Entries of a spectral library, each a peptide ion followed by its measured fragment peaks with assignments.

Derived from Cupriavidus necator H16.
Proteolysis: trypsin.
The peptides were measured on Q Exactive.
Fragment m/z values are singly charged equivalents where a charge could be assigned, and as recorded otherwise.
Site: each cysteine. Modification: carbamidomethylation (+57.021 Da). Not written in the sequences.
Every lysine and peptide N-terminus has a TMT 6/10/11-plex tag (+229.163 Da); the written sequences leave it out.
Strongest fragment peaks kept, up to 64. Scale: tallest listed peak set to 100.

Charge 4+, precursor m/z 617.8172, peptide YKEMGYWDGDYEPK
101.07 5
102.06 15 Imm-E
110.07 8
119.05 6
120.08 6
132.07 4
132.08 3
136.08 87 Imm-Y
158.09 4
159.09 31 Imm-W
173.06 4 int. DG
173.15 5
175.12 13
230.15 8
230.17 38 intact tag
237.17 32 y2++
243.14 3
251.10 4
258.15 12
265.12 4 int. YE-CO
285.09 3
293.11 5 int. YE
314.17 4
329.24 6
361.20 3
376.28 50 y1
432.24 9
447.31 8
473.33 100 y2
504.34 4
530.35 4
531.30 17
544.37 4
584.36 7 y3-H2O
588.32 5
594.38 10
665.42 7
717.38 10
736.46 6
742.36 5
759.39 19
780.50 3
788.42 4
797.40 10
865.50 4
879.54 11 b3
902.47 7
1010.58 10 b4
1067.60 28 b5
1118.51 5
1202.67 31 a6
1230.66 39 b6
1234.69 7
1234.78 5
1388.75 10 a7
1402.71 10
1416.74 8 b7
1531.77 31 b8
1549.70 8
1588.79 7 b9
1631.83 3
1685.81 5 b10-H2O
1703.82 71 b10
1838.89 4
Match confidence: very strong, 99%

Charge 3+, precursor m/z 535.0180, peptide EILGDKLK
110.07 1
120.08 2
155.13 4
159.11 2
173.15 5
186.15 4
205.10 2
230.17 26 intact tag
282.18 1
310.18 6
331.22 5 a1
359.21 12 b1
376.28 13 y1
381.21 2
444.30 2 a2
447.31 1
472.30 7 b2
475.35 2
489.36 4 y2
576.39 6
585.38 4 b3
642.40 2 b4
660.42 1
689.48 2
691.50 1
692.50 8
757.43 11 b5
846.62 22 y3
864.55 3
960.57 2
961.65 1 y4
977.63 3
1018.67 8 y5
1073.65 2
1089.72 3
1114.69 3 b6
1131.75 7 y6
1199.78 2 a7
1219.76 3
1227.78 3 b7
1244.84 7 y7
1245.78 2
1276.79 3
1288.78 1
1292.81 2
1294.81 20
1373.88 8
1416.89 2
1430.90 8
1444.91 4
1448.92 100
1476.92 2
Match confidence: very strong, 99%

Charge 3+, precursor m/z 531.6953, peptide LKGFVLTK
110.07 1
120.08 5 Imm-F
136.08 3
155.13 3
156.12 2
173.15 5
175.12 4
186.15 4
221.16 1
222.16 3
230.17 38 intact tag
315.26 5 a1
322.21 2
323.21 2
329.24 3
343.26 6 b1
376.28 10 y1
414.29 3
429.27 1
477.33 12 y2
542.35 2
544.89 2
545.40 2
546.40 2
590.41 12 y3
671.41 2
672.52 3 a2
689.48 5 y4
700.52 4 b2
722.49 2
729.54 2 a3
750.49 2
757.54 6 b3
768.46 8
771.45 2
800.40 3
821.56 2
836.55 2 y5
849.55 3
876.61 21 a4
893.57 5 y6
904.61 23 b4
962.64 2
975.68 12 a5
1003.68 17 b5
1061.62 4
1096.71 4
1116.76 11 b6
1129.63 4
1208.79 2
1217.81 4 b7
1235.82 4
1250.83 7 y7
1265.81 2
1281.84 2
1282.84 5
1284.84 16
1363.91 8
1393.93 2
1420.94 4
1437.70 5
1437.96 100
1466.96 2
1570.83 4
Match confidence: very strong, 99%

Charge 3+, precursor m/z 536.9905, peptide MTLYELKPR
102.06 6 Imm-E
110.07 11
112.09 5 Imm-R-NH3
115.09 3
120.08 34
132.08 12
136.08 19 Imm-Y
158.09 5 y1-NH3
159.09 5
167.06 13
173.15 4
175.12 24 y1
177.10 15
186.15 4
193.10 25
230.17 55 intact tag
255.15 9 y2-NH3
272.17 8 y2
279.15 5
288.20 4
299.06 44
315.26 4
343.26 10
344.98 9
359.03 5
361.21 4 b1
376.28 32
386.26 5
415.04 4
416.04 5
422.17 6
447.31 4
457.30 4
462.26 7 b2
475.35 4
477.33 25
483.19 4
491.31 4
547.35 4 a3
570.38 4
571.32 4
575.34 11 b3
590.41 9
614.37 5
639.41 3
657.42 6
705.44 18
738.41 6 b4
742.43 11
742.52 11 y4
867.45 9 b5
871.56 4 y5
919.57 6
1034.62 7 y6
1147.70 4 y7
1248.75 9 y8
1278.69 6
1299.72 6
1309.80 5 a7
1337.79 9 b7
1377.76 4
1435.81 5
1453.84 48
1608.96 100 precursor
Match confidence: very strong, 99%

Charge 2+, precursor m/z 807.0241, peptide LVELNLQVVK
101.07 1 Imm-Q
173.15 1
175.16 2
176.16 3
188.16 3
200.14 1 int. LN-CO
228.14 3 int. LN
229.12 1 int. VE
229.17 1
230.17 42 intact tag
242.15 1 int. LQ
315.26 13 a1
339.17 1 int. ELN-H2O
341.22 1 int. LNL
343.26 26 b1
356.19 2 int. NLQ
357.18 1 int. ELN
376.28 25 y1
414.33 4 a2
442.32 14 b2
475.35 16 y2
543.37 4 a3
571.37 24 b3
574.41 10 y3
656.46 2 a4
684.45 15 b4
701.48 1
702.47 9 y4
770.50 2 a5
798.02 2 precursor-H2O++
798.50 22 b5
799.01 3
815.56 6 y5
883.58 2 a6
911.58 12 b6
928.61 2
929.60 9 y6
940.57 1
1011.64 2 a7
1022.61 1 b7-NH3
1039.64 14 b7
1042.68 6 y7
1138.71 9 b8
1153.71 1 y8-H2O
1171.73 7 y8
1237.77 5 b9
1254.78 1
1270.80 7 y9
1383.88 3
1438.89 4
1455.92 25
1613.04 100 precursor
Match confidence: very strong, 99%

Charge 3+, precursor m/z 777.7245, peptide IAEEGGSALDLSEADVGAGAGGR
102.06 12 Imm-E
110.07 10
112.09 11 Imm-R-NH3
120.08 11
136.08 13
157.13 10 int. AL-CO
158.09 16 y1-NH3
159.09 13
173.15 11
175.12 36 y1
184.07 14
185.13 9 int. AL
189.09 9 int. SE-CO
201.12 23 int. LS
217.08 18 int. SE
229.12 17 int. LD
230.17 96 intact tag
272.14 10 y3-NH3
289.16 15 y3
298.14 9
300.16 16 int. ALD
315.26 32 a1
329.24 9
343.26 81 b1
375.24 10
376.28 22
414.29 17 b2
417.22 31 y5
428.35 9
456.34 33
488.26 19 y6
543.34 30 b3
545.28 89 y7
557.39 24
572.36 9
591.37 9
628.43 11
644.35 74 y8
658.38 9
672.38 51 b4
729.40 33 b5
759.38 52 y9
768.41 10 b6-H2O
786.42 49 b6
822.42 14
830.41 52 y10
845.46 22 a7
855.45 100 b7-H2O
873.46 80 b7
916.49 10 a8
926.48 55 b8-H2O
944.49 92 b8
959.46 33 y11
1008.50 10
1046.49 65 y12
1057.58 25 b9
1154.59 13 b10-H2O
1159.57 15 y13
1172.60 83 b10
1274.60 17 y14
1285.69 10 b11
1957.99 16
2177.10 13
2332.22 60
Match confidence: very strong, 99%